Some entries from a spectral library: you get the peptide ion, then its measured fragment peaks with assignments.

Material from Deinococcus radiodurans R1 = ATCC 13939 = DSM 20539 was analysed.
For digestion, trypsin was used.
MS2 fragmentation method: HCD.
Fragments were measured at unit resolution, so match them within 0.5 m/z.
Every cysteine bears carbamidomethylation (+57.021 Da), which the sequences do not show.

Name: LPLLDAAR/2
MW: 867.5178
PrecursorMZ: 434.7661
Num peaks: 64
99.09 999
100.12 114
109.99 105
120.16 125
127.11 152
133.27 169
135.17 126
136.16 179
141.10 221
143.24 137
159.15 175
169.20 114
171.12 267
175.25 390 y1
176.21 138
177.24 123
181.31 116
183.18 842 a2
184.18 490
186.20 137
188.05 134
195.13 126
197.19 105
199.41 107
202.10 146
206.42 99
209.10 312
211.22 966 b2
213.06 99
223.21 304
230.21 217
237.15 226
241.19 108
244.32 291
266.05 101
281.14 142
284.50 121
285.32 162
288.24 207
304.04 108
305.13 105
317.19 266 y3
319.54 165
322.98 125
331.17 99
333.39 114
351.34 139
365.29 144
370.45 103
378.21 190
388.69 204
398.24 125
403.14 222
405.22 210
416.30 416
417.32 274
432.27 188 y4
470.54 100
472.35 187
545.44 638 y5
591.28 144
658.56 707 y6
752.29 113
755.60 193 y7
Assignment confidence: confident, 99%

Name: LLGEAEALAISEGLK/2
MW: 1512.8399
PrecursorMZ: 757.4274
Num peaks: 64
157.29 80
175.20 97
187.19 173
199.17 826 a2
200.21 87
201.20 129
217.10 105
227.24 430 b2
246.24 133
253.23 73
258.16 131
272.18 94
283.20 167
284.28 231 b3
314.23 76
317.27 229 y3
371.26 194
383.08 129
385.24 227 a4
387.25 155
395.26 170 b4-18
413.36 90 b4
428.44 78 y4-18
431.28 77
440.22 98
456.29 88 a5
466.29 80 b5-18
511.22 84
526.41 73
533.45 500 y5
543.34 91
544.40 160
553.23 90
571.33 151
575.13 74
579.21 93
585.46 88 a6
623.92 77
635.76 85
642.38 148
646.44 385 y6
656.38 80
691.56 258
692.53 180
693.36 80
717.56 482 y7
739.30 85
740.37 89
760.46 120
807.38 93
808.51 170
820.53 87
830.67 446 y8
831.57 109 y8 isotope
847.45 147
901.74 572 y9
906.41 138
907.71 169
1030.81 476 y10
1101.82 658 y11
1102.75 160 y11 isotope
1230.76 98 y12
1287.88 999 y13
1288.86 343 y13 isotope
Assignment confidence: confident, 99%

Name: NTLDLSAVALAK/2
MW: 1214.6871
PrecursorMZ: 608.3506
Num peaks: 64
120.19 137
129.17 275 y1-18
130.12 143
143.12 175
147.13 174 y1
171.16 337
172.20 117
173.20 170
183.21 438
187.27 178
188.19 746 a2
189.12 209
198.20 341 b2-18
199.20 147
201.14 268
211.13 172
216.21 908 b2
218.29 306 y2
259.18 149
277.15 124
282.21 171
283.18 144
284.30 165
285.21 147
301.25 150 a3
311.29 428 b3-18
312.23 135
329.22 308 b3
331.26 234 y3
343.29 122
366.05 126
402.37 279 y4
424.34 137
426.25 253 b4-18
427.17 154
431.46 124
442.53 177
459.31 135
486.36 147
555.04 130
557.39 127 b5
572.47 231 y6
590.40 167
599.75 262 precursor-18^2+
600.54 180
617.43 121
659.56 400 y7
660.50 249
707.46 193
772.68 332 y8
773.67 310
820.77 138
826.63 290
836.58 177
887.69 999 y9
888.65 564 y9 isotope
889.67 148
917.70 636
918.72 257
939.75 173
1000.82 786 y10
1001.83 401 y10 isotope
1002.79 148
1016.78 123
Assignment confidence: confident, 99%

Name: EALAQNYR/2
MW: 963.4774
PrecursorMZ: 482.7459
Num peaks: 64
101.20 64
102.10 45
110.16 71
120.17 69
129.19 118
130.21 49
136.18 110 immonium Y
147.18 72
155.13 110
157.19 108 y1-18
173.19 251 a2
175.18 138 y1
183.17 161 b2-18
185.13 98
200.22 99
201.14 261 b2
202.17 31
226.18 33
244.24 32
250.14 36
258.18 36
260.15 48
268.23 97
281.70 44
285.26 36
295.46 39
296.24 223 b3-18
297.14 38
314.21 112 b3
321.27 49 y2-17
326.37 31
329.23 33
332.32 34
338.26 96 y2
339.31 47
367.28 64 b4-18
370.86 45
382.84 38
384.31 73
388.30 36
389.37 40
390.24 37
392.56 31
396.25 35
435.29 59 y3-17
452.32 415 y3
453.25 50 y3 isotope
500.35 62
517.35 39
562.39 48 y4-18
563.39 170 y4-17
567.46 41
580.44 687 y4
581.38 88 y4 isotope
588.49 65
616.42 36
617.42 34
634.41 118 y5-17
651.42 999 y5
652.41 106 y5 isotope
689.45 39
764.51 430 y6
765.44 73 y6 isotope
835.60 40 y7
Assignment confidence: confident, 99%

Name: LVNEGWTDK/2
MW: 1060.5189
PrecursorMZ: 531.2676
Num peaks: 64
110.02 86
120.16 90
129.13 133 y1-18
130.15 99
136.11 108
143.25 121
147.08 104 y1
157.11 97
171.12 115
172.49 102
173.21 88
175.19 178
185.23 999 a2
186.24 137
187.17 143
200.01 96
201.16 152
202.22 108
213.20 353 b2
214.25 118
215.22 227
216.24 116
230.11 101
242.15 109
244.17 236 y2-18
258.05 84
271.09 81
272.30 135
276.00 106
288.28 126
313.27 188
327.36 133 b3
328.27 88
341.30 110
363.18 168 y3
366.22 82
395.13 84
398.38 162
412.91 100
416.29 101
459.24 91
472.35 155
477.49 123
487.47 111
491.15 106
513.31 108 b5
521.90 219
533.39 131
606.34 143 y5
632.51 147
638.63 148
647.42 86
648.42 95
689.58 111
735.43 194 y6
749.54 133
801.48 100
802.49 102
832.46 116
846.51 87
847.59 170
849.57 654 y7
850.58 123 y7 isotope
948.72 111
Assignment confidence: confident, 99%

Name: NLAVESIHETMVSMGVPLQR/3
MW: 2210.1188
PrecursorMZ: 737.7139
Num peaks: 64
175.16 164 y1
183.26 142
185.19 192
200.26 776 a2
201.18 191
228.25 574 b2
276.15 141
299.28 330 b3
300.23 169
303.29 139 y2
373.30 125
374.31 206
385.42 123
399.39 102
428.35 121
487.42 203
496.35 203 y4-17
513.41 999 y4
514.37 182 y4 isotope
558.43 169
559.42 206 y10^2+
589.11 101
612.43 224 y5
613.50 152
650.42 180
663.46 144
669.57 800 y6
670.44 230 y6 isotope
673.51 349
675.45 150
678.31 107
698.42 134
743.60 114
744.50 352
745.52 362
791.71 235 b15-18^2+
792.55 116
800.68 467 b15^2+ or y7
801.74 183
815.51 267
816.56 295
817.61 104
850.66 199
879.66 112
886.57 228
887.66 657 y8
888.60 272 y8 isotope
957.85 119
963.61 159
986.66 295 y9
992.87 466 y18^2+
998.63 139
1015.63 106
1076.77 141
1077.78 106
1094.57 210 b10
1095.78 143
1106.64 105
1117.81 116 y10
1218.76 191 y11
1225.72 205 b11
1347.93 186
1393.96 157
1484.90 122 y13
Assignment confidence: confident, 99%